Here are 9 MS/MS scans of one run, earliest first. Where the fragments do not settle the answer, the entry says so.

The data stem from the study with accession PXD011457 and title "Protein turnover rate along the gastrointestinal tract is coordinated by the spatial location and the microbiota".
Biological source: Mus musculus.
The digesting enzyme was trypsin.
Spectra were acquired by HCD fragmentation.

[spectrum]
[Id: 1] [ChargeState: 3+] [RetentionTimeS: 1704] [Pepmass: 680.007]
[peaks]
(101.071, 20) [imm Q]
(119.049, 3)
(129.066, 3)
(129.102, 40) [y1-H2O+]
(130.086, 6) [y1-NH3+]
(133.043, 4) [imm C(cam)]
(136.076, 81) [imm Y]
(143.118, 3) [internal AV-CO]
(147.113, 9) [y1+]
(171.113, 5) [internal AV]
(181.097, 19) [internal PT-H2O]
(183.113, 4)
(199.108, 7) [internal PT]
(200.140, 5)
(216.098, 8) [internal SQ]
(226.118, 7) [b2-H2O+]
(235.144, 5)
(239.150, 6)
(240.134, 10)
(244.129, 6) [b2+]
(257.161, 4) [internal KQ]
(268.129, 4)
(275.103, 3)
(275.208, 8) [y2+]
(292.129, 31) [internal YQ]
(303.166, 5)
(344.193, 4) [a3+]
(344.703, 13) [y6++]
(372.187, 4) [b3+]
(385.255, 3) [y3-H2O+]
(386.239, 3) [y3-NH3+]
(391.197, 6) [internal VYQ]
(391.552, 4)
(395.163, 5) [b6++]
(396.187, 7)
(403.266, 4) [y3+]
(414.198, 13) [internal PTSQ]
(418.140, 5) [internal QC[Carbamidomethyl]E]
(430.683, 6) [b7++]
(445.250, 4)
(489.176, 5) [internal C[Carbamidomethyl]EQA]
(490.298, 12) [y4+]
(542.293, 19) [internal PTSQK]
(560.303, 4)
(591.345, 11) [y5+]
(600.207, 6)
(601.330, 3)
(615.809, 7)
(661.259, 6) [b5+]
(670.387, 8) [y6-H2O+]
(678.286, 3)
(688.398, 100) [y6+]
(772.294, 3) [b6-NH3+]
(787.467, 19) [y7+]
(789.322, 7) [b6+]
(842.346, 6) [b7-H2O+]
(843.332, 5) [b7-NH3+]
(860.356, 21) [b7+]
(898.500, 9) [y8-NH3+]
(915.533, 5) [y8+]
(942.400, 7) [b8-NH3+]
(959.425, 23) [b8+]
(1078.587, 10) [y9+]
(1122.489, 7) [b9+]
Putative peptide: DKQC[Carbamidomethyl]EQAVYQVPTSQKK picked at isotope +1
Confidence in the match: firm, 99%

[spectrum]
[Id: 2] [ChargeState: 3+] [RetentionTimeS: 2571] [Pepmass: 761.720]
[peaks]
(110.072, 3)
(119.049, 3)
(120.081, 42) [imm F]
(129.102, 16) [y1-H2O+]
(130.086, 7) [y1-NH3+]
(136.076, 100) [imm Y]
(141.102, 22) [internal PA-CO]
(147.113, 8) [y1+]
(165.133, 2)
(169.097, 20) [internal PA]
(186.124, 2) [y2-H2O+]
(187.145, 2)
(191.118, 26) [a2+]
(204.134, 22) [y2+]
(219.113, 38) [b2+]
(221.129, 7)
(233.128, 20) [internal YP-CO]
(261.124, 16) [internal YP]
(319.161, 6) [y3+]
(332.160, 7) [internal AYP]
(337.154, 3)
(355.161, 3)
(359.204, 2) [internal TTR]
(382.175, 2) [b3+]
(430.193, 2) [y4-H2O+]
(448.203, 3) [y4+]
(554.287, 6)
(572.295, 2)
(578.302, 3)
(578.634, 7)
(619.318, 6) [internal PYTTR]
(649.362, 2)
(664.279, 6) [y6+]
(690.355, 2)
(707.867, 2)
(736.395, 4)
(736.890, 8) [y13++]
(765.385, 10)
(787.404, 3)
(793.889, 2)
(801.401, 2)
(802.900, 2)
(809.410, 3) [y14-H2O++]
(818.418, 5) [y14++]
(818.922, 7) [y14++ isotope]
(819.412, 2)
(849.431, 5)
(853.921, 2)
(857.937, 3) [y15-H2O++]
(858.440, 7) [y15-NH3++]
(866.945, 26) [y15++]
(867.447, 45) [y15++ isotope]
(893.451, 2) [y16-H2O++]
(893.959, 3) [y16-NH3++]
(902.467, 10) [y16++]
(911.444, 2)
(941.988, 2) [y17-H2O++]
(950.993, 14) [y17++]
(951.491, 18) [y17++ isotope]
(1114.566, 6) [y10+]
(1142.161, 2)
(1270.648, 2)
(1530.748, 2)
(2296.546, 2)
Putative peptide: FAYPAPYTTRPPKKSEEDGK picked at isotope +1
Confidence in the match: firm, 99%

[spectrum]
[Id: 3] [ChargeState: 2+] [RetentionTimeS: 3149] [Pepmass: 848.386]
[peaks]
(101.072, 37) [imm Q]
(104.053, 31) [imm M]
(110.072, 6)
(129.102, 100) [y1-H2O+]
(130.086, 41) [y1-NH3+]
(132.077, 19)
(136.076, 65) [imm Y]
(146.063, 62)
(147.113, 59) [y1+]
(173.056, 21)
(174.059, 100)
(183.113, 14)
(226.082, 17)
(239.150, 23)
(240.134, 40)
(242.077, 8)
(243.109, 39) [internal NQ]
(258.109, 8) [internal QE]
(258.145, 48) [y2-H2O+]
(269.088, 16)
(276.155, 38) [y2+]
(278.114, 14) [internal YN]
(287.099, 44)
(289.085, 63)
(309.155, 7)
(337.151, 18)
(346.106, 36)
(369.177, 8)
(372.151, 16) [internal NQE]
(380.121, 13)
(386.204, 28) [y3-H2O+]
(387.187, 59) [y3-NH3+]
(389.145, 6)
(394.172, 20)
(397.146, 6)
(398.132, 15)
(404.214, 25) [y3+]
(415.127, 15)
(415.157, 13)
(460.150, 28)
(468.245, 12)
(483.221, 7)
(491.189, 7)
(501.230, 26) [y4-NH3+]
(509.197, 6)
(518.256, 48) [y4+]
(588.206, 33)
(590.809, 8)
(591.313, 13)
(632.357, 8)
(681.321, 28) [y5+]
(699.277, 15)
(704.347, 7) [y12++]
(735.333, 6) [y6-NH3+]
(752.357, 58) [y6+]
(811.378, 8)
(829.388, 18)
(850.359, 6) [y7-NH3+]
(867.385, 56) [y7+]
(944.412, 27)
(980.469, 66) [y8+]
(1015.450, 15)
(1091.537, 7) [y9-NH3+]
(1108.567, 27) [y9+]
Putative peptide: [Carbamyl]-MNGNQKLDAYNQEK
Confidence in the match: good, 90%

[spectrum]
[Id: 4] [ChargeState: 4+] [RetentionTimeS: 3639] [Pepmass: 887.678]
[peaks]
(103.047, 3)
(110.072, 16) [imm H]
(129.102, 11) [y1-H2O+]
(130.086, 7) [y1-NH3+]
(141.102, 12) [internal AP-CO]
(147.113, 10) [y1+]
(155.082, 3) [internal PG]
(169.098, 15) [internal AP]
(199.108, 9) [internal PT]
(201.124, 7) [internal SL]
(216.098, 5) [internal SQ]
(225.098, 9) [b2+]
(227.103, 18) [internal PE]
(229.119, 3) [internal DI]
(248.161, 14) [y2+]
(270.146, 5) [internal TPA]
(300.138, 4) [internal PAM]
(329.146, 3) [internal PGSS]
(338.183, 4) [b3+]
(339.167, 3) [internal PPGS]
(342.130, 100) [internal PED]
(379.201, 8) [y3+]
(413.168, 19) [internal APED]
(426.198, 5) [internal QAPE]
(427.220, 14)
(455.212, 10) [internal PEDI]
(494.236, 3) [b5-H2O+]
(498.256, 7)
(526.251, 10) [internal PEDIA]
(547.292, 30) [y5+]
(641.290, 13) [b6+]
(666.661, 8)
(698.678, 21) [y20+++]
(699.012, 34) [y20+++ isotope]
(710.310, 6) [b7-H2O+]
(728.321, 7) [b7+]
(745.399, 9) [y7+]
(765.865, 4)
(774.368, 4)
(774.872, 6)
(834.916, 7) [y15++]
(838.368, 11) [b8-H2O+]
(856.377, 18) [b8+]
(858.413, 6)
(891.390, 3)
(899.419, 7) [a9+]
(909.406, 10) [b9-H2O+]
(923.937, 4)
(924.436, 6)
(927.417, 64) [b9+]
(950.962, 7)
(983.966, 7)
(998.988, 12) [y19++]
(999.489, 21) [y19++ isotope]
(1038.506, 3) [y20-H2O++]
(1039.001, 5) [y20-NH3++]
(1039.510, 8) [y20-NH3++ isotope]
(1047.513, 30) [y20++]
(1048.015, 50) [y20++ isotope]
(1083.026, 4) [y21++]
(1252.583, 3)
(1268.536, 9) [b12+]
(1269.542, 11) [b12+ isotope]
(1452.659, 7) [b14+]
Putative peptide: HSLSSESQAPEDIAPPGSSPHANRGYQPTPAMTK picked at isotope +2
Confidence in the match: good, 90%

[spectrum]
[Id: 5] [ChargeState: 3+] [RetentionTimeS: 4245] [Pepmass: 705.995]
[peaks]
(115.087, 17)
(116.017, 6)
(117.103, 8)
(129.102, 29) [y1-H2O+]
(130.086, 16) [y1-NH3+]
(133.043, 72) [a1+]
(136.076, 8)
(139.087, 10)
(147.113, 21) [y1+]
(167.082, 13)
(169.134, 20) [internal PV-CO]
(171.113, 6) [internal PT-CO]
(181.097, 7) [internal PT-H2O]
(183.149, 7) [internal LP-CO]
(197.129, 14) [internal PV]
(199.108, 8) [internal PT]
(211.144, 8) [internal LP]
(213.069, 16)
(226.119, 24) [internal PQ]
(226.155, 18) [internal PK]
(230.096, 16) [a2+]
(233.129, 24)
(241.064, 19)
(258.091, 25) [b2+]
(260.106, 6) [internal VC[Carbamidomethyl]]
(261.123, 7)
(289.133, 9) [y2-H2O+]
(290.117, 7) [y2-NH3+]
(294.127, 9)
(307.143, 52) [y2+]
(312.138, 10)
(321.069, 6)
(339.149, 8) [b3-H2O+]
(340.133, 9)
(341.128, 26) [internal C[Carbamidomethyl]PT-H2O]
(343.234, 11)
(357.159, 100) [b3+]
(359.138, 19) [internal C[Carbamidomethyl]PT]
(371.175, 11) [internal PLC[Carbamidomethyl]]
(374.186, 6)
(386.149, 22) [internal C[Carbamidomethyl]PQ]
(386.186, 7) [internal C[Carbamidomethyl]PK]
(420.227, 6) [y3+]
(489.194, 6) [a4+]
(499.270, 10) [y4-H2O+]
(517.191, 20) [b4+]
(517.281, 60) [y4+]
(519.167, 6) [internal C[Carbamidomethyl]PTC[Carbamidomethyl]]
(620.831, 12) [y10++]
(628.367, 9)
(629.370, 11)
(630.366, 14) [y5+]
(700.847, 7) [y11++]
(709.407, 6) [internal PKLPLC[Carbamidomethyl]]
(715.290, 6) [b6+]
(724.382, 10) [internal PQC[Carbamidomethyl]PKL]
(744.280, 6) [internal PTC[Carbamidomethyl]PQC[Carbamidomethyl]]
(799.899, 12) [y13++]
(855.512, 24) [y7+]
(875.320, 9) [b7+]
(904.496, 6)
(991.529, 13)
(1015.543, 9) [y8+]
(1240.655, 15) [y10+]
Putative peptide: C[Carbamidomethyl]PVC[Carbamidomethyl]PTC[Carbamidomethyl]PQC[Carbamidomethyl]PKLPLC[Carbamidomethyl]K picked at isotope +1
Confidence in the match: firm, 99%

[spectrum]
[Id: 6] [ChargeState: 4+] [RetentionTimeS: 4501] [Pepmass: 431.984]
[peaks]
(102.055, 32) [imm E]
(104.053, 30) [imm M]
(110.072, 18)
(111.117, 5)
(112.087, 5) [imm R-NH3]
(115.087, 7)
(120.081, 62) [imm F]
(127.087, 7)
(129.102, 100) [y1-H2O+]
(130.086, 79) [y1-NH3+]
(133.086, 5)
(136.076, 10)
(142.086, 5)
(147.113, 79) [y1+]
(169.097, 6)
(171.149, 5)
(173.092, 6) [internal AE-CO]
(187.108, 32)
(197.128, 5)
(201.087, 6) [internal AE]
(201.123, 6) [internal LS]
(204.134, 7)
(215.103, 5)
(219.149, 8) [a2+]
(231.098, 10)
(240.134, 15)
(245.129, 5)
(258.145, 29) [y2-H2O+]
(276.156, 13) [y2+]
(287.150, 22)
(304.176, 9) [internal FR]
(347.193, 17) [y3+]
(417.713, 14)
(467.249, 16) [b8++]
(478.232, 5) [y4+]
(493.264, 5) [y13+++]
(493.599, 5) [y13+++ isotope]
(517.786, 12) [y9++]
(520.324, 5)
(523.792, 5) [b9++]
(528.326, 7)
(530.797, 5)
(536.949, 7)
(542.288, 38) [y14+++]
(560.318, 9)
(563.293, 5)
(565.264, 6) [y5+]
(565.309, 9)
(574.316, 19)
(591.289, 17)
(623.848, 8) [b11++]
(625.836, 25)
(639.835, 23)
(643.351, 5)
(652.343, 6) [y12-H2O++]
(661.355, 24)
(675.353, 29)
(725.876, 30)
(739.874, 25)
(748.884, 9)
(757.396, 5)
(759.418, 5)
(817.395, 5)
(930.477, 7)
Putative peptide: VFRASESRILSMAEK picked at isotope +1
Confidence in the match: firm, 99%

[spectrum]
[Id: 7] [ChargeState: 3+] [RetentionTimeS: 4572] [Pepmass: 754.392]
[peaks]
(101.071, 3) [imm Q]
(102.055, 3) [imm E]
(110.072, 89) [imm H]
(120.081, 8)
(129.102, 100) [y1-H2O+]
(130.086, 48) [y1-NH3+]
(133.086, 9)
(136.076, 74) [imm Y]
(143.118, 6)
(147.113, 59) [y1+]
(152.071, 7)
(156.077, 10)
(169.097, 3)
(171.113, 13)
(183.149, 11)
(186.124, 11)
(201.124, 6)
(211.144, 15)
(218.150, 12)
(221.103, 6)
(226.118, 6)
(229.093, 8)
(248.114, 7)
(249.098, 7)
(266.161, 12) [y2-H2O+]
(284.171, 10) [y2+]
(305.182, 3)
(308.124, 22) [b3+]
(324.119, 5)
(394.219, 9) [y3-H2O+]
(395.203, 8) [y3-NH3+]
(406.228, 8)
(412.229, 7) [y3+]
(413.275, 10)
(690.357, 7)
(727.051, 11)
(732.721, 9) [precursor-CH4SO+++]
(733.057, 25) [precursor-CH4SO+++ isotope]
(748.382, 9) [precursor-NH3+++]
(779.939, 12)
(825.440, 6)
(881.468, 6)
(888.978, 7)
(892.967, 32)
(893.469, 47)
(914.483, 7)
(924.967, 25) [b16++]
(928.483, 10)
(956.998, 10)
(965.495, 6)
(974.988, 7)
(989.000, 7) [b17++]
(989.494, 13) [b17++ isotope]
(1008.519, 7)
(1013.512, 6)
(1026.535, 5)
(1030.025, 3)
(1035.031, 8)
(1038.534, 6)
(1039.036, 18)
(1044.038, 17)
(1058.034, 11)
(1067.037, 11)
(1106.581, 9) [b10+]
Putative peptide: SGYLSSERLIPQRVM[Oxidation]DQHK picked at isotope +1
Confidence in the match: tentative, 60%

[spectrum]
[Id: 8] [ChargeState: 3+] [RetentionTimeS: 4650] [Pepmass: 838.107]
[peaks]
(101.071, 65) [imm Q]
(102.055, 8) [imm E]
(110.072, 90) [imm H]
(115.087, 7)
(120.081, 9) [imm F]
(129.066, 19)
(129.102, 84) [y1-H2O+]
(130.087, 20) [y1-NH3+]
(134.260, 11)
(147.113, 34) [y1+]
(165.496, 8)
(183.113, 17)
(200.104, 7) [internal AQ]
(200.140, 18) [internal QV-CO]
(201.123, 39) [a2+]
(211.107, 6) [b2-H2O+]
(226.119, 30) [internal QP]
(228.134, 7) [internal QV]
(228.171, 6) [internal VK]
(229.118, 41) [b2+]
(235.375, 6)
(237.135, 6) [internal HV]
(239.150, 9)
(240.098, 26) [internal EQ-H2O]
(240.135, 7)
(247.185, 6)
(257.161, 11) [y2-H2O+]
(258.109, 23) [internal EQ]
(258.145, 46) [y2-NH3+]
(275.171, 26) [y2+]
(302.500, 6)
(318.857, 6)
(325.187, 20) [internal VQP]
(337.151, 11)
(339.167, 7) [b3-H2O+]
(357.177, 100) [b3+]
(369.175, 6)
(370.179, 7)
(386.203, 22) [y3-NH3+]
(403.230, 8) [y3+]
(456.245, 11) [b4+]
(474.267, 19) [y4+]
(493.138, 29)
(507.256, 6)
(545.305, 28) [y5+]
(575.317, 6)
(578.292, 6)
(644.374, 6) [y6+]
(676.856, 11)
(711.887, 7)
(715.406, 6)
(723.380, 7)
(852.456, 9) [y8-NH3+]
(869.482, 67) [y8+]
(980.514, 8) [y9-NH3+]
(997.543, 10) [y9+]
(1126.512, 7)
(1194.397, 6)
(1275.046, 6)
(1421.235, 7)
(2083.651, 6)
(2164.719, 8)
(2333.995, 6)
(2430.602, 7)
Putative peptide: VEQVKFDALTM[Oxidation]HVQPQVAAQQK picked at isotope +1
Confidence in the match: firm, 99%

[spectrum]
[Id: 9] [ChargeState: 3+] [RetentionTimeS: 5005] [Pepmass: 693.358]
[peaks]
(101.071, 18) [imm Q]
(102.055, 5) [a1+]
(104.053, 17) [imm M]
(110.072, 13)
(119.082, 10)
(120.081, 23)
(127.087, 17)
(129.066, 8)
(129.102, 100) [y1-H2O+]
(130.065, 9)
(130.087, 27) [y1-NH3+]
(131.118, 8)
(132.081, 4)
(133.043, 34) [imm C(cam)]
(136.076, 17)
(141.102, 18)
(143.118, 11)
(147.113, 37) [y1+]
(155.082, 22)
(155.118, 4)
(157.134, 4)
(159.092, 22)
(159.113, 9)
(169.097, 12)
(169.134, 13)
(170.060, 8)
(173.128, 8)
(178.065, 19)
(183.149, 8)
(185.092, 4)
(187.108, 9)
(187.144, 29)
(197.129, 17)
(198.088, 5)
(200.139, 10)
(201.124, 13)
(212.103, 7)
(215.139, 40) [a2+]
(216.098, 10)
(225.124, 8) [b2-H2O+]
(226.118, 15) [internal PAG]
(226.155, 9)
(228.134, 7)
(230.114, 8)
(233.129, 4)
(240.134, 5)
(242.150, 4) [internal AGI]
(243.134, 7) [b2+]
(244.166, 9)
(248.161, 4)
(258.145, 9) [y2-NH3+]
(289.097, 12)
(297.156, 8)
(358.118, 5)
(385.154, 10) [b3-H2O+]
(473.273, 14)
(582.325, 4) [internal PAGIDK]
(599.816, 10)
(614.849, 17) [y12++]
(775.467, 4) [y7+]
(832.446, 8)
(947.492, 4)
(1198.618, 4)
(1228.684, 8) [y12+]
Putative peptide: ELC[Carbamidomethyl]QSVMPAGIDKISTAQK picked at isotope +2
Confidence in the match: tentative, 60%